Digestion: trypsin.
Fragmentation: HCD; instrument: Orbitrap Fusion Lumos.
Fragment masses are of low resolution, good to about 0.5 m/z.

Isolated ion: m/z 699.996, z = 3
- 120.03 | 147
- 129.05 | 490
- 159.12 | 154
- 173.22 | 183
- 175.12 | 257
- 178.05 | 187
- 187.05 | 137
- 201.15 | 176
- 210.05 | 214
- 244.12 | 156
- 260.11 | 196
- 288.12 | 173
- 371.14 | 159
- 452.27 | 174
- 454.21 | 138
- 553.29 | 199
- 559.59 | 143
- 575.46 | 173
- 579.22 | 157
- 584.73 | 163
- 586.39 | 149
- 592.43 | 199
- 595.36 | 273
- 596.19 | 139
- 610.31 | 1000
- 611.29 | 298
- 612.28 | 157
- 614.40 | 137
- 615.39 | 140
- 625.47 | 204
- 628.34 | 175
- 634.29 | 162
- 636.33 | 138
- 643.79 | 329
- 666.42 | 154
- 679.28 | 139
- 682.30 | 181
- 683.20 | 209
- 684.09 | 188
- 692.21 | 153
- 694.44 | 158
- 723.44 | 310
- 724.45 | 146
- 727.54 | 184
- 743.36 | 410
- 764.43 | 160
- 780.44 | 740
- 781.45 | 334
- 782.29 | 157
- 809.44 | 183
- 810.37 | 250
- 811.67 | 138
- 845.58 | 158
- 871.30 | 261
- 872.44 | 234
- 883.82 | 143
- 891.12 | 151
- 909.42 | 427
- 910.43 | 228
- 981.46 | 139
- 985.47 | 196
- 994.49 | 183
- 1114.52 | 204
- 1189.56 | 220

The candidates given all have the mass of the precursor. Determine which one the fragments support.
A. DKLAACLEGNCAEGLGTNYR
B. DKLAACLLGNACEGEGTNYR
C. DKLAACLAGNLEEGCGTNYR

Which one? A, DKLAACLEGNCAEGLGTNYR.

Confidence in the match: 98%
Marked peaks: 175.12 -> y1 | 452.27 -> y3 | 553.29 -> y4 | 610.31 -> y5 | 723.44 -> y6 | 780.44 -> y7 | 909.42 -> y8 | 692.21 -> y13++ | 244.12 -> b2 | 1189.56 -> b12 | 595.36 -> b12++ | 586.39 -> b12-H2O++ | 679.28 -> b14-H2O++ | 764.43 -> b16-H2O++ | 611.29 -> y5 isotope | 724.45 -> y6 isotope | 781.45 -> y7 isotope | 910.43 -> y8 isotope